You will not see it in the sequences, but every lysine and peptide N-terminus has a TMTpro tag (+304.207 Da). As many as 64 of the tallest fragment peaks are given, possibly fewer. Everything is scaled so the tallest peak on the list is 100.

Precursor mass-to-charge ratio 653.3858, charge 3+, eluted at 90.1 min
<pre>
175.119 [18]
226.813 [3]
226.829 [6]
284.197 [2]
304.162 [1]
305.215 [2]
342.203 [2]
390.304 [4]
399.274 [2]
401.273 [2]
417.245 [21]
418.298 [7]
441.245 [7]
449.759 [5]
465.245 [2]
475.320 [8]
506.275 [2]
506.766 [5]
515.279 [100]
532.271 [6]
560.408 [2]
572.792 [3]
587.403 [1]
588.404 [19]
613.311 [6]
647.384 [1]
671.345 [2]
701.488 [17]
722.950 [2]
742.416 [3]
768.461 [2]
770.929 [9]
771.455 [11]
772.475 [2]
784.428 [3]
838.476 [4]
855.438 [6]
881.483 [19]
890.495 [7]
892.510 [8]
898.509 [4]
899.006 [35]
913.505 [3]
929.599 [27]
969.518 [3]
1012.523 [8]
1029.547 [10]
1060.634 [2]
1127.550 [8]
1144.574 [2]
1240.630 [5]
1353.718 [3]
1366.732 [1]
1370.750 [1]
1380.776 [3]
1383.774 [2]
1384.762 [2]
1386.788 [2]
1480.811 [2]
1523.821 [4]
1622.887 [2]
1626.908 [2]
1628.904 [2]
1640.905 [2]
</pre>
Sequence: IGLLLDMPLRDIER
Confidence in the match: 0.99
Not ruled out: -
Formula: C81[13C]7H153N21[15N]2O24S
Calculated mass: 1957.1355 Da
Error: +0.0 ppm
Matched intensity: 78%
Bonds covered: 11 of 13
Stretches of unproven order: P8-R10
Annotated peaks: y8^2 at 515.279, b6 at 929.599, y3 at 417.245, b3 at 588.404, y7-NH3 at 881.483, y1 at 175.119, b4 at 701.488, b11^2 at 771.455, y8 at 1029.547, y13^2 at 770.929, b2 at 475.320, y8-NH3 at 1012.523, b13^2 at 892.510, y9-NH3 at 1127.550, b1 at 418.298, y7-NH3^2 at 441.245, y4 at 532.271, y10-NH3 at 1240.630, y8-NH3^2 at 506.766, y7^2 at 449.759, y7 at 898.509, y13-NH3 at 1523.821, a1 at 390.304, y6-NH3 at 784.428, y11-NH3 at 1353.718, y12^2 at 742.416, y9^2 at 572.792, LLD internal at 342.203, y8-H2O^2 at 506.275, a3 at 560.408, y9 at 1144.574, b7 at 1060.634, y5-NH3 at 671.345, whole tag at 305.215, GLL internal at 284.197, y2 at 304.162, y11 at 1370.750, parent-H2O^3 at 647.384

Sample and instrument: The protein sample was treated with trypsin for digestion. Run on Orbitrap Fusion Lumos.